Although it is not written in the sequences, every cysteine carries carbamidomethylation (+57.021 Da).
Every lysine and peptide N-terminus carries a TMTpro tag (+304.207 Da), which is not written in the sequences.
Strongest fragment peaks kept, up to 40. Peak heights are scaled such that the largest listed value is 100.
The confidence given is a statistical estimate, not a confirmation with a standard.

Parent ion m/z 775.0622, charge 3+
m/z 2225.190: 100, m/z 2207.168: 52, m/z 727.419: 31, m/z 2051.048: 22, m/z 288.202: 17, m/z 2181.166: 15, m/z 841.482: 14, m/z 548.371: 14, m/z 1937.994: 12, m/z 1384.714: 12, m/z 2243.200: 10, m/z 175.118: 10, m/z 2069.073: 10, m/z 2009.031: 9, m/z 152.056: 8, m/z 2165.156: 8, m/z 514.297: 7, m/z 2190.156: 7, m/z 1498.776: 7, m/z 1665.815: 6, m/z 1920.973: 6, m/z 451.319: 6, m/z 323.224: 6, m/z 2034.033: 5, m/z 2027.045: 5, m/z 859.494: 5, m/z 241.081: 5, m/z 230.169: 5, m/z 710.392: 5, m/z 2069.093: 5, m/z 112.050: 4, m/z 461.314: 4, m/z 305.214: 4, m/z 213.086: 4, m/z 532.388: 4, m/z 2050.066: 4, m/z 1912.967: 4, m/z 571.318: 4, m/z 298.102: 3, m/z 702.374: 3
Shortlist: {"RVPS[+79.9663]DSSLGTPDGRPELR": 0.35, "RVPSDSSLGT[+79.9663]PDGRPELR": 0.20, "RVPSDS[+79.9663]SLGTPDGRPELR": 0.20, "RVPSDSS[+79.9663]LGTPDGRPELR": 0.15}
Protein: Cdc42-interacting protein 4 (Trip10, Q8CJ53)
Ion assignments under the best match:
y1	175.12
y2	288.20
y4	514.30
y6	727.42
y13	1384.71
b1	461.31
y6-NH3	710.39
y16-H3PO4	1665.82
b5-H3PO4	841.48
b12-H3PO4	1498.78
b16-H3PO4	1937.99
a2	532.39
cleaved tag	305.21

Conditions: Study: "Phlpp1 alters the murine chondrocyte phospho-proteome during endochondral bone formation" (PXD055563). The sample material stems from Mus musculus. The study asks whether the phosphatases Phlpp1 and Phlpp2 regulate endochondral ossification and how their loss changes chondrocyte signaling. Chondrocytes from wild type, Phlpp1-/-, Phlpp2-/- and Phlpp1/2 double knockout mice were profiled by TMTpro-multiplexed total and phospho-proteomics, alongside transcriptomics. Conditions of this sample: material: chondrocytes; extract: phosphopeptide enriched (Fe-NTA); fraction: 01. Protein digestion was performed with trypsin. Data acquired on Orbitrap Fusion Lumos.